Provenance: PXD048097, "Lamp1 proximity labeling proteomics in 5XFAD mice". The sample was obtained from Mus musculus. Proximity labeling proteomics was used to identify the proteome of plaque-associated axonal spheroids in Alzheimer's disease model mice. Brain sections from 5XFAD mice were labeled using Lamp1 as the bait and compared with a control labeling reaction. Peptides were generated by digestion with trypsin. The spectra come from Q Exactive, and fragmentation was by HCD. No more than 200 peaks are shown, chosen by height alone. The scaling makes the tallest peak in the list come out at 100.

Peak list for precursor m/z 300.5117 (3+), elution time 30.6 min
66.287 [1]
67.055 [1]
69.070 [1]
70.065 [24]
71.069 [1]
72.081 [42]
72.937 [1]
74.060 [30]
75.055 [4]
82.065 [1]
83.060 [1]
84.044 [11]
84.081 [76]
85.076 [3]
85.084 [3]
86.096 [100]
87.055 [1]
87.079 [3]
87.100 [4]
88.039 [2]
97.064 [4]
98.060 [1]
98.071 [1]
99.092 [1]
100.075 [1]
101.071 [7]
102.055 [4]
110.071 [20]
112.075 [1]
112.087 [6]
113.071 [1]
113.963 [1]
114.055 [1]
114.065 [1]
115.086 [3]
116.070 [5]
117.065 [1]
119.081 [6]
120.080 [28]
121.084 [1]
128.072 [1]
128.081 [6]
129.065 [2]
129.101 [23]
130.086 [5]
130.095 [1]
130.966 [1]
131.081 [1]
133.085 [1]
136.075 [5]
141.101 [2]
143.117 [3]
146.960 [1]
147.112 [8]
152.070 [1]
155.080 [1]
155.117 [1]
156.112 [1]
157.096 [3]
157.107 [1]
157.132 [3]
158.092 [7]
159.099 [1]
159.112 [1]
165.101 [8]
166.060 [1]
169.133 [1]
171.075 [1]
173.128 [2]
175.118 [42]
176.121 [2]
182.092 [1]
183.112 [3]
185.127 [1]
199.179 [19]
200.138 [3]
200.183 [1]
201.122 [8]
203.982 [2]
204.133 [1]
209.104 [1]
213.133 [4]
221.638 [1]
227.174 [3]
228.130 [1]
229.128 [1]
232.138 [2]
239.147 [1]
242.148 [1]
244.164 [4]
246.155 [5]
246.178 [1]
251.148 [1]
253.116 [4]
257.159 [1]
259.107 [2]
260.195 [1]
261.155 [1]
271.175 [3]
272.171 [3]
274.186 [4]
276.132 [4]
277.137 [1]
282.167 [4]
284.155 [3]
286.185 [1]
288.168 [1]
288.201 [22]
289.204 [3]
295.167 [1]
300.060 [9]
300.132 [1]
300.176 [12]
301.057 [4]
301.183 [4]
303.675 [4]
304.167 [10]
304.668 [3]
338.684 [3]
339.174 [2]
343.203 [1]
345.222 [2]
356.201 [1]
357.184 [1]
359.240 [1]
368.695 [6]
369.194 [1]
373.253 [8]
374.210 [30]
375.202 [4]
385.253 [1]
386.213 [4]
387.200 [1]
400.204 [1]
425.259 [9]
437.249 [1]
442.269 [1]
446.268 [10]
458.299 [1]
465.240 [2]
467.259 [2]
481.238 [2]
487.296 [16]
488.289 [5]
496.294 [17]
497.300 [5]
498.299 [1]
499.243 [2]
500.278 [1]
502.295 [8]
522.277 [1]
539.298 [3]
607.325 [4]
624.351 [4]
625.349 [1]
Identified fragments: y1+ 175.118; y2+ 288.201; y3+ 425.259; y3++ 213.133; y4+ 496.294; y5+ 624.351; y6++ 386.213; y1-H2O+ 157.107; y1-NH3+ 158.092; y2-NH3+ 271.175; y5-NH3+ 607.325; y5-NH3++ 304.167; b3-NH3+ 387.200; b4-H2O++ 229.128; immonium Q-NH3 84.044; immonium K-NH3 84.081; immonium L/I 86.096; immonium Q 101.071; immonium H 110.071; immonium R-NH3 112.087; immonium F 120.080; immonium K-NH3 13C 85.084; immonium L/I 13C 87.100; immonium F 13C 121.084; y1+ 13C 176.121; y2+ 13C 289.204; y5-NH3++ 13C 304.668; y4+ 13C 497.300; y4+ 13C2 498.299; y5+ 13C 625.349
Leading candidate: KFQAHIR (confidence 99%)
Monoisotopic mass: 898.5137 Da
Error: -0.5 ppm
Explained intensity: 46%
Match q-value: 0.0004
Measured neutral mass: 898.513 Da